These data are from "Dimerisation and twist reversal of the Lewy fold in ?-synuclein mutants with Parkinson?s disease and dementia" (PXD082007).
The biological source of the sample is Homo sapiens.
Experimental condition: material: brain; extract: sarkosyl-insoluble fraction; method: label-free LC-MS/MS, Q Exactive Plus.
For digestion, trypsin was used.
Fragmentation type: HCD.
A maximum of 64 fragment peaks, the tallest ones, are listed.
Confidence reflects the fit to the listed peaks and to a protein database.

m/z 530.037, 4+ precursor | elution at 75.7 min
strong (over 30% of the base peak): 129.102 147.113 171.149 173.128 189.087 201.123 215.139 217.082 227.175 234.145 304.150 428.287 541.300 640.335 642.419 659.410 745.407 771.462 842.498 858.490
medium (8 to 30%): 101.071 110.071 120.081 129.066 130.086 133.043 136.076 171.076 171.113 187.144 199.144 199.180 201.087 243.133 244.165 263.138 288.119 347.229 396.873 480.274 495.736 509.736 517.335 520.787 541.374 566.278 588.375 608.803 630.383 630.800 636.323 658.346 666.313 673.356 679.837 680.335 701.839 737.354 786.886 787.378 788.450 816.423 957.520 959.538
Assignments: y1 +K = 147.11, y2 +S = 234.15, y3 +L = 347.23, y5 +AV = 517.34, y6 +A = 588.38, y7 +A = 659.41, y8 +E = 788.45, y18³⁺ = 640.34, y19³⁺ +V = 673.36, b2 +VV = 199.14, b11²⁺ = 608.80, y1-H2O = 129.10, y1-NH3 = 130.09, y4-H2O = 428.29, y4-NH3²⁺ = 215.14, b7-H2O = 745.41, a2 = 171.15, Imm-H = 110.07, Imm-C(cam) = 133.04
Proposed peptide: VVSHSRPVGHC[+57.0215]LEAAAVLSK
Confidence: 99%
Mods: carbamidomethylation on C11; Calculated mass: 2116.1211 Da; Share of listed intensity explained: 37%; Bonds covered: 10 of 19; Source protein: Pyruvate dehydrogenase E1 component subunit beta, mitochondrial (PDHB, P11177); Measured neutral mass: 2116.119 Da; Order taken from the database: S3-C11, A16-V17